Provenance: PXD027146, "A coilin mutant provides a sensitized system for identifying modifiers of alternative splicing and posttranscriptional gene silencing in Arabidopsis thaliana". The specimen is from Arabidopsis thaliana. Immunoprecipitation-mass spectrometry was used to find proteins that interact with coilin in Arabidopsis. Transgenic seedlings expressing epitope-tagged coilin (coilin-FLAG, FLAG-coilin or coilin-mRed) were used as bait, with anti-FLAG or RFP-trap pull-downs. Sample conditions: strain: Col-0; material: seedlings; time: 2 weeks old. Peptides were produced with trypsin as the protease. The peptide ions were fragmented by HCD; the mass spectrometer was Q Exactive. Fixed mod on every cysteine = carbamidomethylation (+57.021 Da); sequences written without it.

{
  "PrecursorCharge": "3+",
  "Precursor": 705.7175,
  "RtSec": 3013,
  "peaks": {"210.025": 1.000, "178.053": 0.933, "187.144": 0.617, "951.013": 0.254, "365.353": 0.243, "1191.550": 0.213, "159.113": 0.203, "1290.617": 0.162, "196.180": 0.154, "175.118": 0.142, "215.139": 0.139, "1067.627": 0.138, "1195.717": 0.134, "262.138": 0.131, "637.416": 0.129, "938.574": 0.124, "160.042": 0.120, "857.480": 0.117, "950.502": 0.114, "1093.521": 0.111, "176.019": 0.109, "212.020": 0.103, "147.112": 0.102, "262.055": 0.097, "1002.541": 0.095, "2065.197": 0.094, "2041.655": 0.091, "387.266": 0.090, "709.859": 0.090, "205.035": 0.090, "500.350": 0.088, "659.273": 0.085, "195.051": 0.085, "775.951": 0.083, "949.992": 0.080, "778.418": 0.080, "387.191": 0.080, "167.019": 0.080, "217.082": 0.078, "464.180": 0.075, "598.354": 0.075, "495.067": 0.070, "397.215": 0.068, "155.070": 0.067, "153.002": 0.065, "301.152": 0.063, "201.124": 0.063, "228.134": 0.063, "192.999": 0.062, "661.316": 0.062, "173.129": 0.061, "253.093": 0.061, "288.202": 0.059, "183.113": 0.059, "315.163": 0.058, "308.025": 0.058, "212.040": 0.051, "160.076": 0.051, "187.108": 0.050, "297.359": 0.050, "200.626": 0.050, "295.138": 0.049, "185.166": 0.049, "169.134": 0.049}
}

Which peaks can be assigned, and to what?
175.118,y1
187.144,a2
215.139,b2
288.202,y2
387.266,y3
500.350,y4
598.354,y10^2
637.416,y5
938.574,y8
951.013,y16^2
1067.627,y9
1195.717,y10

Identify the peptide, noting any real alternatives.
TLADYDIQKESTLHLVLR (very high, 99%)

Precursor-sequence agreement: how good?
Referenced to the computed m/z of 705.7197, the error is -3.1 ppm.